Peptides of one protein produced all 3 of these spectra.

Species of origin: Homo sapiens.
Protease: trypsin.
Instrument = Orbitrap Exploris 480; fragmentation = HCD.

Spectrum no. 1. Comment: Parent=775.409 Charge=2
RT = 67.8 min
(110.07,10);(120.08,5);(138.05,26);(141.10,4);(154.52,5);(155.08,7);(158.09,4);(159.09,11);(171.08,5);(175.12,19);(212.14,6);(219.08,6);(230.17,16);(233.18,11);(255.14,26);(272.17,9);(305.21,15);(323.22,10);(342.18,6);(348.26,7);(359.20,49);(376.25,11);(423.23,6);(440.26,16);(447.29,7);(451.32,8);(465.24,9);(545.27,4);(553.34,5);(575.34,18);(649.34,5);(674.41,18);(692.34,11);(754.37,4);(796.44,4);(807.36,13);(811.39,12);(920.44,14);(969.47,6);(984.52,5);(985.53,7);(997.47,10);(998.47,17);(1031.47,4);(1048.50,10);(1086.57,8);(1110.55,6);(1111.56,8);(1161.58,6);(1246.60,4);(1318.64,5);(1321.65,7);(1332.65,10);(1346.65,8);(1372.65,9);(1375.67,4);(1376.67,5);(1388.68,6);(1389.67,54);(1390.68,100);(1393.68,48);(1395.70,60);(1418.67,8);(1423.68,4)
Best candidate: [+304.2071]-C[+57.0215]TSTGWIPAPR
Assignment confidence: 0.99
Could also be: none in contention
Fragment assignments: 175.12 = y(1)+, 272.17 = y(2)+, 440.26 = y(4)+, 553.34 = y(5)+, 796.44 = y(7)+, 984.52 = y(9)+, 465.24 = b(1)+, 754.37 = b(4)+, 811.39 = b(5)+, 997.47 = b(6)+, 1110.55 = b(7)+, 158.09 = y(1)-NH3+, 255.14 = y(2)-NH3+, 423.23 = y(4)-NH3+, 969.47 = a(6)+, 159.09 = imm W, 305.21 = cleaved tag

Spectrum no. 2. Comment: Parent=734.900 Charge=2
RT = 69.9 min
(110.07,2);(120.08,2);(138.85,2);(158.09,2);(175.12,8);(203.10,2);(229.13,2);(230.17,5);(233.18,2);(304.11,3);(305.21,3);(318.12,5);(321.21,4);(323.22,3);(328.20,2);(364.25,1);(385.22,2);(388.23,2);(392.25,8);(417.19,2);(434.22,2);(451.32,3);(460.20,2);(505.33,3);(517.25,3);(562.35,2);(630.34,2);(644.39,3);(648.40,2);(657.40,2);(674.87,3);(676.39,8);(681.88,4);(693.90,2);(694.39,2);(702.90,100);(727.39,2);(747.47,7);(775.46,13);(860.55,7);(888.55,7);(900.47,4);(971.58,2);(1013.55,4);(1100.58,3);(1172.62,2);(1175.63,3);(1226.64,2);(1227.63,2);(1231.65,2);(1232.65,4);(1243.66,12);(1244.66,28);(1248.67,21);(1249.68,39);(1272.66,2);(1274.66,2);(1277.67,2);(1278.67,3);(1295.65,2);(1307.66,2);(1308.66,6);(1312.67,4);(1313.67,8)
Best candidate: [+304.2071]-SLGNVIM[+15.9949]VC[+57.0215]R
Assignment confidence: 0.99
Could also be: none in contention
Fragment assignments: 175.12 = y(1)+, 434.22 = y(3)+, 392.25 = b(1)+, 505.33 = b(2)+, 562.35 = b(3)+, 676.39 = b(4)+, 775.46 = b(5)+, 888.55 = b(6)+, 158.09 = y(1)-NH3+, 318.12 = y(2)-NH3+, 417.19 = y(3)-NH3+, 517.25 = y(4)-CH4SO+, 630.34 = y(5)-CH4SO+, 900.47 = y(8)-CH4SO+, 1013.55 = y(9)-CH4SO+, 971.58 = b(7)-CH4SO+, 364.25 = a(1)+, 648.40 = a(4)+, 747.47 = a(5)+, 860.55 = a(6)+, 702.90 = parent-CH4SO++, 305.21 = cleaved tag

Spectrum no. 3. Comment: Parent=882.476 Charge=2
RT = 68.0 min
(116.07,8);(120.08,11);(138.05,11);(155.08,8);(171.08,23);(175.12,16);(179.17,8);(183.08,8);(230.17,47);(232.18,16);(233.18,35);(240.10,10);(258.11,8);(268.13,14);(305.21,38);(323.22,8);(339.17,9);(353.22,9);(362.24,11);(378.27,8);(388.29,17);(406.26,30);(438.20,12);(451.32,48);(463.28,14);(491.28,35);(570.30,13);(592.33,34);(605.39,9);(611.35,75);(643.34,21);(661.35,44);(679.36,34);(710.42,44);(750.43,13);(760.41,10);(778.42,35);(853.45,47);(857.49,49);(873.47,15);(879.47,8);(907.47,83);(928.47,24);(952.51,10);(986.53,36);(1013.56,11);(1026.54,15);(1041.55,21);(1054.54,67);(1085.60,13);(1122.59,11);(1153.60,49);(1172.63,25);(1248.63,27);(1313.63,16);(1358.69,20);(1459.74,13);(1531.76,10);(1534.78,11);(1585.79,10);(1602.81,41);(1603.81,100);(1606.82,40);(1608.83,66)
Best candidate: [+304.2071]-TGESVEFVC[+57.0215]K[+304.2071]
Assignment confidence: 0.99
Could also be: none in contention
Fragment assignments: 451.32 = y(1)+, 611.35 = y(2)+, 710.42 = y(3)+, 857.49 = y(4)+, 986.53 = y(5)+, 1085.60 = y(6)+, 1172.63 = y(7)+, 1358.69 = y(9)+, 406.26 = b(1)+, 463.28 = b(2)+, 592.33 = b(3)+, 679.36 = b(4)+, 778.42 = b(5)+, 907.47 = b(6)+, 1054.54 = b(7)+, 1153.60 = b(8)+, 1313.63 = b(9)+, 661.35 = b(4)-H2O+, 760.41 = b(5)-H2O+, 378.27 = a(1)+, 750.43 = a(5)+, 879.47 = a(6)+, 1026.54 = a(7)+, 873.47 = parent-H2O++, 120.08 = imm F, 305.21 = cleaved tag

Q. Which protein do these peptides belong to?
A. Complement factor H (CFH, P08603).

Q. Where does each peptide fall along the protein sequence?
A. SLGNVIMVCR (58-67), CTSTGWIPAPR (309-319), TGESVEFVCK (1193-1202).

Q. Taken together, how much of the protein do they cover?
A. 3% of the protein: 31 of 1231 residues.